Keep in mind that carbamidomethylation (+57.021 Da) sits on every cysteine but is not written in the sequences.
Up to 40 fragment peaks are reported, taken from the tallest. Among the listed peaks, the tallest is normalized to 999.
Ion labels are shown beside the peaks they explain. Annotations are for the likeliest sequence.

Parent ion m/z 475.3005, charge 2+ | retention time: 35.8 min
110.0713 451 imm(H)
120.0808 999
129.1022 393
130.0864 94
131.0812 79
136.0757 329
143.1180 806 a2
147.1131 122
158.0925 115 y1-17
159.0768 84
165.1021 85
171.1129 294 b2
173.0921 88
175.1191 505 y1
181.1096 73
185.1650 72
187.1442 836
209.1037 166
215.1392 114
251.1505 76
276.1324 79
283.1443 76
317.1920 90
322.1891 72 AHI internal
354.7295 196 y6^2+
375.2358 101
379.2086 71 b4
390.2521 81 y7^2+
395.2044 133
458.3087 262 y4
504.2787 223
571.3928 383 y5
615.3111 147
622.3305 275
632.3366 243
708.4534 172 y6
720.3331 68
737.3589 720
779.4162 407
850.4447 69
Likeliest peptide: AVAHILGIR
Est. probability: 99%
Modifications: none
Elemental formula: C43H76N14O10
Monoisotopic mass: 948.5869 Da
Precursor error: -0.5 ppm
Explained intensity: 35%
Bond coverage: 5 of 8
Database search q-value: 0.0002
Protein: Fatty acid synthase (FASN, P07855)
Protein positions: 12-20
Probable co-eluting peptide: TLDNLGYR/2 at m/z 476.25, with b2 215.1392, y3 395.2044, y5 622.3305, y6 737.3589, y7 850.4447

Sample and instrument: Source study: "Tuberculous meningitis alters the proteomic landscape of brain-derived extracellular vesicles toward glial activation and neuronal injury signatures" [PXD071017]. Organism(s): Oryctolagus cuniculus. Recorded for this sample: material: brain-derived extracellular vesicles. The peptides come from proteins digested with trypsin. Which instrument? Orbitrap Exploris 240.